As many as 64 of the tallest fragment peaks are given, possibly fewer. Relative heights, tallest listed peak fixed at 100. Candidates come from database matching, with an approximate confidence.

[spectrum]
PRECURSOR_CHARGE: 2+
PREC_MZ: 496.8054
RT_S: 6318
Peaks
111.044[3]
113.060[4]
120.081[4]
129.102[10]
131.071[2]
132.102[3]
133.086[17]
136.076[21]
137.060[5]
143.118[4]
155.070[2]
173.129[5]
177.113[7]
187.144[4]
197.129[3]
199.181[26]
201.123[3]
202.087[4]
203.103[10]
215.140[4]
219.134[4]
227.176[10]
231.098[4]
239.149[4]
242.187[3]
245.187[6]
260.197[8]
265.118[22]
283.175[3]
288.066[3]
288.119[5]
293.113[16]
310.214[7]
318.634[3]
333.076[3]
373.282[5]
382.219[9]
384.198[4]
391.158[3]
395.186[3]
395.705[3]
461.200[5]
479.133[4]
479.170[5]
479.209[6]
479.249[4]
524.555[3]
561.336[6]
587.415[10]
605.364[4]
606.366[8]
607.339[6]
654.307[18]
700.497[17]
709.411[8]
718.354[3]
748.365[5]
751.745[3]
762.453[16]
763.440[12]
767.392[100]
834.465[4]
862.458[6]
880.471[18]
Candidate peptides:
1. YEITLLKI, 0.99
PTMs: none
Chemical formula: C48H81N9O13
Theoretical neutral mass: 991.5954 Da
Precursor mass error: +0.9 ppm
Intensity explained: 19%
Bonds covered: 5 of 7
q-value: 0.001
Protein: Annexin A3 (ANXA3, P12429)
Position in protein: 311-318
Organism: Homo sapiens
Peak annotations:
  132.102 y1+
  260.197 y2+
  373.282 y3+
  587.415 y5+
  700.497 y6+
  293.113 b2+
  242.187 y2-H2O+
  265.118 a2+
  136.076 imm. Y

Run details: Species sampled: Homo sapiens. Sample conditions: material: primary tumor tissue (large intestine); clinical group: mucinous adenocarcinoma; extract: HLA class I peptides (W6/32 immunoprecipitation). Enzyme field: none; sample not digested. Run on Orbitrap Ascend.